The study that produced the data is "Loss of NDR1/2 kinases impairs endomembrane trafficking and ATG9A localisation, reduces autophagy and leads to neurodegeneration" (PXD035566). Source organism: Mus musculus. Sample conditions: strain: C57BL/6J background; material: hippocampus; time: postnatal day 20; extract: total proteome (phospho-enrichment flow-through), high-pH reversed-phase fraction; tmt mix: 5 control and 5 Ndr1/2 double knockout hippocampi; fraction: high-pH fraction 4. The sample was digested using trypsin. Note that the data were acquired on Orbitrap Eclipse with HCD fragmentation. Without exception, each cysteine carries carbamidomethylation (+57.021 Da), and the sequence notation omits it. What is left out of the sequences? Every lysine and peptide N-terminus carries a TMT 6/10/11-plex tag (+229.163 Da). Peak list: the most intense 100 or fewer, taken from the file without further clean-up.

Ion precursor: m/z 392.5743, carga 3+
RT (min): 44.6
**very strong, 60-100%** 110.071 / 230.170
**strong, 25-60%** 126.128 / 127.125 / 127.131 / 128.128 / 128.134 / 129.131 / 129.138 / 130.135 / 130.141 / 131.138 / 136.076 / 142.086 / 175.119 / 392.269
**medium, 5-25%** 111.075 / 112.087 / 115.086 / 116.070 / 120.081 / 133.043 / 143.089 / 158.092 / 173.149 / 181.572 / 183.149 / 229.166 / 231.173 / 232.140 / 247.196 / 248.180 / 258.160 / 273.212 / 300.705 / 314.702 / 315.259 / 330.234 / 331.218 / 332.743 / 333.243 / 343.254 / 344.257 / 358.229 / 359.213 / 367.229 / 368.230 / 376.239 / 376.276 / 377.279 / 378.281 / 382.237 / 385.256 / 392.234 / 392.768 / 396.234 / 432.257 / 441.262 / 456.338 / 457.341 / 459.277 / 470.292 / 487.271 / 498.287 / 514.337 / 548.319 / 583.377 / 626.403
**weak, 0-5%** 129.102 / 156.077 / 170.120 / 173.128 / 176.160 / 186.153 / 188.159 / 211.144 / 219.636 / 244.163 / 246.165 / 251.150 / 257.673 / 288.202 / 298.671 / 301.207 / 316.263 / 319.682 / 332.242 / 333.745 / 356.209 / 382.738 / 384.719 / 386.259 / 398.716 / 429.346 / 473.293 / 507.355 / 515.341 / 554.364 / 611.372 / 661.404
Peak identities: {"230.17": "cleaved tag", "129.13": "reporter", "127.13": "reporter", "130.14": "reporter", "131.14": "reporter", "126.13": "reporter", "130.14": "reporter", "128.13": "reporter", "127.13": "reporter", "175.12": "y1+", "128.13": "reporter", "136.08": "Y immonium", "129.14": "reporter", "498.29": "b2-NH3+", "258.16": "b2++", "385.26": "y3+", "231.17": "cleaved tag isotope", "158.09": "y1-NH3+", "359.21": "b1+", "112.09": "R-NH3 immonium", "396.23": "b4++", "548.32": "y4+", "314.70": "b3++", "331.22": "a1+", "288.20": "y2+", "611.37": "b3-NH3+", "386.26": "y3+ isotope", "661.40": "y5+"}
Possible identities:
1. ERLYPLR: very high
From protein: Large ribosomal subunit protein uL29 (Rpl35, Q6ZWV7)
Organism: Mus musculus
Neutral mass: 1174.701 Da
Order taken from the database: none